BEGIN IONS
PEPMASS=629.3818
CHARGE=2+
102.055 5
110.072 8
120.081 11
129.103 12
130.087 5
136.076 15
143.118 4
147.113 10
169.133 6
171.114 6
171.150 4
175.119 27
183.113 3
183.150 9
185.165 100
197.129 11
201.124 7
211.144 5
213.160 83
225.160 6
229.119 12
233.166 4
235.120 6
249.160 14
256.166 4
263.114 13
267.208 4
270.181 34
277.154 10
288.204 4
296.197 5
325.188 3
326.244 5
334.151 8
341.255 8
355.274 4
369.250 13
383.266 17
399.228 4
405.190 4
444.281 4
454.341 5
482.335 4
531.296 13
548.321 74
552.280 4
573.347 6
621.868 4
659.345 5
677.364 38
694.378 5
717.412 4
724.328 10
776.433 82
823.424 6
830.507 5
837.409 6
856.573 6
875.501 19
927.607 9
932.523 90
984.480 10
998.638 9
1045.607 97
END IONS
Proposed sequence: IVLGVVEPYLR (0.99)
Mods: none; Theoretical neutral mass: 1256.7493 Da; Intensity explained: 77%; Backbone bonds with an ion: 8 of 10; Protein's organism: Sordaria macrospora
Matched peaks:
mz,ion
175.119,y1 +R
288.204,y2 +L
548.321,y4 +PY
677.364,y5 +E
776.433,y6 +V
875.501,y7 +V
932.523,y8 +G
1045.607,y9 +L
213.160,b2 +IV
326.244,b3 +L
383.266,b4 +G
482.335,b5 +V
531.296,y4-NH3
185.165,a2
355.274,a4
454.341,a5
143.118,int. LG-CO
171.114,int. LG
201.124,int. VE-CO
229.119,int. VE
249.160,int. YL-CO
256.166,int. GVV
270.181,int. VLG
277.154,int. YL
369.250,int. VLGV
102.055,imm. E
136.076,imm. Y

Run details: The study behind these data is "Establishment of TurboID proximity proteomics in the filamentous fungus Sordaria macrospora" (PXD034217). The sample was sourced from Sordaria macrospora. Recorded for this sample: material: mycelium; medium: Sordaria Westergaard's medium with 50 nM biotin and 40 mg/L arginine; time: 4 days growth; treatment: biotin boost 10 µM, 30 min; extract: biotin affinity purification (Strep-Tactin). The proteins were cleaved with trypsin. The measurements were made on Q Exactive HF. The software merged each recognised isotope cluster into one peak at charge 1.